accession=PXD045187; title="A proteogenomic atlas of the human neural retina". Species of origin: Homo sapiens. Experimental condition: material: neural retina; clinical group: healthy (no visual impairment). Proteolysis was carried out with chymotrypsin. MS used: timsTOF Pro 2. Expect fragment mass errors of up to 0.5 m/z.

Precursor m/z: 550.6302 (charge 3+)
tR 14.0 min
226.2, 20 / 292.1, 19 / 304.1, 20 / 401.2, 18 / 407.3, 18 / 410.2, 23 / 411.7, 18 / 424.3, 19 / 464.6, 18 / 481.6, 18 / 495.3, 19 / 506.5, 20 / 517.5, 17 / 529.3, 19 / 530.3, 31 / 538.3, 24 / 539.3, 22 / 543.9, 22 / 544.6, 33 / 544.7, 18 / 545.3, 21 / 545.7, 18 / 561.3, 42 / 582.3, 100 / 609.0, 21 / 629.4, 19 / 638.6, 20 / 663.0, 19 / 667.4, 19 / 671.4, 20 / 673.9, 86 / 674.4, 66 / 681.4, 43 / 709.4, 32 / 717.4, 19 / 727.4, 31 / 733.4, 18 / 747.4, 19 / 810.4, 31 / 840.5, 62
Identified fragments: y_4 495.3 | y_5 582.3 | y_6 681.4 | y_7 810.4 | y_10^2 561.3 | y_12^2 673.9 | b_3 304.1 | b_4 401.2 | b_5 529.3 | b_7 727.4 | b_8 840.5 | b_7-H2O 709.4 | y_2-H2O or y_5^2 292.1 | precursor-H2O^3 544.6
Rank 1: TSDPKPTIEVSGKKY
Estimated confidence: 0.99
Not ruled out: n/a
PTMs: none | Chemical formula: C73H120N18O25 | Monoisotopic mass: 1648.8672 Da | Backbone bonds with an ion: 8 of 14 | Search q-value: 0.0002 | From protein: Glutathione reductase, mitochondrial (GSR, P00390) | Species: Homo sapiens